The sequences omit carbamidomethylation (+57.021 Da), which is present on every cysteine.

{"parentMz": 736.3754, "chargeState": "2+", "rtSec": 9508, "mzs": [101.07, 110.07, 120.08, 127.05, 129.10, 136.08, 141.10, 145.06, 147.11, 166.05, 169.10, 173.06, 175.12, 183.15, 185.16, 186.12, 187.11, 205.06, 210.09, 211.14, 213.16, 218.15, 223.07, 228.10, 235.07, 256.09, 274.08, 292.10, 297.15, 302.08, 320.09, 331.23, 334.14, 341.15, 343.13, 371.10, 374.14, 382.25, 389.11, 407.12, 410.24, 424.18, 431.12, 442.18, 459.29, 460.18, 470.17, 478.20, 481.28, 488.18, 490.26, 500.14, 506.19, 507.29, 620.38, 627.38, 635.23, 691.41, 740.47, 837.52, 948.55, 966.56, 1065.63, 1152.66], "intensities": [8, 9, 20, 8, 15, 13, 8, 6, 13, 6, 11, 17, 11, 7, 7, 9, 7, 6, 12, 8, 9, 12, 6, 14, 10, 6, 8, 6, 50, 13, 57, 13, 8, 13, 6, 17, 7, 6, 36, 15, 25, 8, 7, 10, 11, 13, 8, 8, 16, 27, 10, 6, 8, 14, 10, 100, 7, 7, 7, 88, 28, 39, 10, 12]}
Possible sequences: {"N(+0.98)GM(+15.99)SVEPLPAQLAK": "secure, 99%"}
Mods: deamidation on N1 and oxidation on M3 | Elemental formula: C63H106N16O22S | Monoisotopic mass: 1470.7388 Da | Explained intensity: 75% | Protein match: ABC transporter, substrate-binding protein, family 7 (L490_2798, A0ABR4RKG5) | Protein's organism: Bordetella bronchiseptica | Precursor neutral mass: 1470.736 Da | Stretches of unproven order: N1-G2, P9-A10
Fragment annotation: 101.07 -> immonium Q; 129.10 -> y1-18; 141.10 -> internal PA-28; 145.06 -> a2; 147.11 -> y1; 169.10 -> internal PA; 173.06 -> b2; 183.15 -> internal PL-28; 187.11 -> internal SV; 205.06 -> internal GM(+15.99); 211.14 -> internal PL; 218.15 -> y2; 235.07 -> internal M(+15.99)S; 256.09 -> b3-64; 292.10 -> a3; 297.15 -> internal PAQ; 302.08 -> b3-18; 320.09 -> b3; 331.23 -> y3; 334.14 -> internal M(+15.99)SV; 343.13 -> b4-64; 389.11 -> b4-18; 407.12 -> b4; 410.24 -> internal LPAQ; 459.29 -> y4; 478.20 -> a5; 481.28 -> internal PAQLA; 488.18 -> b5-18; 506.19 -> b5; 507.29 -> internal PLPAQ; 620.38 -> internal PLPAQL; 627.38 -> y6; 635.23 -> b6; 740.47 -> y7; 837.52 -> y8; 948.55 -> y9-18; 966.56 -> y9; 1065.63 -> y10; 1152.66 -> y11

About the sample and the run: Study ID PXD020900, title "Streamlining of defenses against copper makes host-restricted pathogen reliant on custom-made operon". The sample material stems from Bordetella bronchiseptica. Experimental condition: material: cells; medium: Stainer-Scholte medium. Digestion: trypsin. For these measurements the instrument was Q Exactive.